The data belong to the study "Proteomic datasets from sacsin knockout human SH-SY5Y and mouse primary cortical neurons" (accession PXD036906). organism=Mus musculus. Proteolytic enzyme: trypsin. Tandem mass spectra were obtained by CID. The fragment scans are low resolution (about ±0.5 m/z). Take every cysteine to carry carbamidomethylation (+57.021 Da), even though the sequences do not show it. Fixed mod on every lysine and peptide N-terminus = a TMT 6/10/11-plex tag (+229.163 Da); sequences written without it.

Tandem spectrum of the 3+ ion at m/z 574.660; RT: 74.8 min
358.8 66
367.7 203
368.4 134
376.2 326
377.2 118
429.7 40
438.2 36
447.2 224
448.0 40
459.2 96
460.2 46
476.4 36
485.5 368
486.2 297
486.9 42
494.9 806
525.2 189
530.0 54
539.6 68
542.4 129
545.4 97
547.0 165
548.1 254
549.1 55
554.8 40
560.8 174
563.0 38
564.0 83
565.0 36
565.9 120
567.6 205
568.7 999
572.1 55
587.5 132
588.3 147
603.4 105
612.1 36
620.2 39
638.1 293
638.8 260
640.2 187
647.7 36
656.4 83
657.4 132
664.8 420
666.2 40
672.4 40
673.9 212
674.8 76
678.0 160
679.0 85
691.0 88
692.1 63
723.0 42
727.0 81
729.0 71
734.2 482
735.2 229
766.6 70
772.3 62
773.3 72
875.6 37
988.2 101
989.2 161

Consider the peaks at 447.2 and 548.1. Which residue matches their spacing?
That is a gap of 100.9, so it matches threonine (T) (residue mass 101.0).

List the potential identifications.
FNPDATIWTAK
Match probability: 95%

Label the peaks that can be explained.
precursor-H2O+++ (568.7) | b7++ (494.9) | y4 (734.2) | b7-H2O++ (485.5) | y1 (376.2) | b9++ (638.1) | y3 (548.1) | y4 M+1 (735.2) | y2 (447.2) | b10++ or y10++ (673.9) | y8++ (567.6) | y4++ (367.7) | b7 (988.2) | y3 M+1 (549.1) | y2 M+1 (448.0) | b6++ (438.2)

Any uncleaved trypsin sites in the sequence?
Missed cleavages: none.